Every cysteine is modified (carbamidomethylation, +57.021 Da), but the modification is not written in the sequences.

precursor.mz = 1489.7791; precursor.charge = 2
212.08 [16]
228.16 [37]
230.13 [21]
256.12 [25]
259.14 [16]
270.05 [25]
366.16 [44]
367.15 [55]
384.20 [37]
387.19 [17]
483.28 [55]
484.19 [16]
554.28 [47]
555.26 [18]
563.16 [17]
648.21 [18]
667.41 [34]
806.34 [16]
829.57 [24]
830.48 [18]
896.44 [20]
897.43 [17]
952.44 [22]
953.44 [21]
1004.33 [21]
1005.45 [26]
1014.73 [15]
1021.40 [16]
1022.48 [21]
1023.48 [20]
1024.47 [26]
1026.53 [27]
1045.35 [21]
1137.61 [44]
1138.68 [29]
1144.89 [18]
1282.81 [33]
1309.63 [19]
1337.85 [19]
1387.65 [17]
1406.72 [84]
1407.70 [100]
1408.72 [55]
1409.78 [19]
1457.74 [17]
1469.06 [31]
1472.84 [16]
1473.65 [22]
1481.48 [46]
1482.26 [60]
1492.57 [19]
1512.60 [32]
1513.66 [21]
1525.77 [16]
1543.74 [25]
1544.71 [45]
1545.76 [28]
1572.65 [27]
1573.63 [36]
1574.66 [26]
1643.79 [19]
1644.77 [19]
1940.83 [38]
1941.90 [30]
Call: TSVQFQNFSPTVVHPGDLQTQLAVQTK[+8.0142]
Probability correct: 99%
Theoretical neutral mass: 2977.5389 Da; Neutral mass: 2977.544 Da
Fragment assignments: {"256.12": "y2+", "384.20": "y3+", "483.28": "y4+", "554.28": "y5+", "667.41": "y6+", "896.44": "y8+", "1024.47": "y9+", "1137.61": "y10+", "1309.63": "y12+", "1406.72": "y13+", "1543.74": "y14+", "1144.89": "y21++", "563.16": "b5+", "952.44": "b8+", "1572.65": "b14+", "366.16": "y3-H2O+", "367.15": "y3-NH3+", "1525.77": "y14-H2O+", "270.05": "b3-H2O+", "1021.40": "b9-H2O+", "1022.48": "b9-NH3+", "484.19": "y4+ M+1", "555.26": "y5+ M+1", "1138.68": "y10+ M+1"}

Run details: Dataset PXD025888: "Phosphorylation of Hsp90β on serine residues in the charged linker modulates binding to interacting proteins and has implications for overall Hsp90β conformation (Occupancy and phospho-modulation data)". Organism(s): Homo sapiens. Spectrometer: Orbitrap Fusion. Fragment masses are of low resolution, good to about 0.5 m/z.